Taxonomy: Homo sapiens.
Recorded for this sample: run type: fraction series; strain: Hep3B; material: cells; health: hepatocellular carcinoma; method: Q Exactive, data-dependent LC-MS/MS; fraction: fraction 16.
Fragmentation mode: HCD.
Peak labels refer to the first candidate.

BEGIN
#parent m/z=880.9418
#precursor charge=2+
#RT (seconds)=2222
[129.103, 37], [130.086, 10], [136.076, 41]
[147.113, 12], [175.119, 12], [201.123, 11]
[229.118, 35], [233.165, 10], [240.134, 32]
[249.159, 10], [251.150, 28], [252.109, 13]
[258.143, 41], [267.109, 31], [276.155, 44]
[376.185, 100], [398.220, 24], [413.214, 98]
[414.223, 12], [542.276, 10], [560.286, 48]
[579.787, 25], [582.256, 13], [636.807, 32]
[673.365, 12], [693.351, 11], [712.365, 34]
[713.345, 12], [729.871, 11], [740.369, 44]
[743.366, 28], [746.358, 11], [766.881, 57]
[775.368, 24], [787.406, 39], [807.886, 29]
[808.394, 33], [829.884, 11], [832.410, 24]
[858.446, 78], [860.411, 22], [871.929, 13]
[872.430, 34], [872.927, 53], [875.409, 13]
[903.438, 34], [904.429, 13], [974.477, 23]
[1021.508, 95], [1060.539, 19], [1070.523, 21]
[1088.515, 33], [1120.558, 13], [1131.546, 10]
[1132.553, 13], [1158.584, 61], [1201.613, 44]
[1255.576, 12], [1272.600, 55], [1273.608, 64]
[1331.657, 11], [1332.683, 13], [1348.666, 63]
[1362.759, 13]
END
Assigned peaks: {"y1-H2O": 129.10, "y1-NH3": 130.09, "Y immonium": 136.08, "y1": 147.11, "a2": 201.12, "b2": 229.12, "int. NH": 252.11, "y2-H2O": 258.14, "int. HE": 267.11, "y2": 276.16, "b3": 376.19, "int. LFH": 398.22, "y3": 413.21, "y4-H2O": 542.28, "y4": 560.29, "y9^2": 579.79, "y10^2": 636.81, "y5": 673.37, "y11^2": 693.35, "b6": 740.37, "b12^2": 743.37, "y12^2": 766.88, "y6": 787.41, "b13^2": 807.89, "b13^2 13C": 808.39, "y7": 858.45, "prec-H2O^2": 871.93, "prec-NH3^2": 872.43, "prec-NH3^2 13C": 872.93, "b7": 903.44, "b8": 974.48, "y8": 1021.51, "b9": 1088.52, "y9": 1158.58, "b10": 1201.61, "y10-NH3": 1255.58, "y10": 1272.60, "y10 13C": 1273.61, "b11-NH3": 1331.66, "b11": 1348.67}
Call: LDFINHYANLFHEK
Conf.: almost certain, 99%
Competing matches: none
Monoisotopic mass: 1759.8682 Da
Precursor mass error: +0.5 ppm
Explained intensity: 80%
Protein match: Cytoplasmic dynein 1 heavy chain 1 (DYNC1H1, Q14204)
Observed mass: 1759.869 Da
Residues the ladder does not order: L1-D2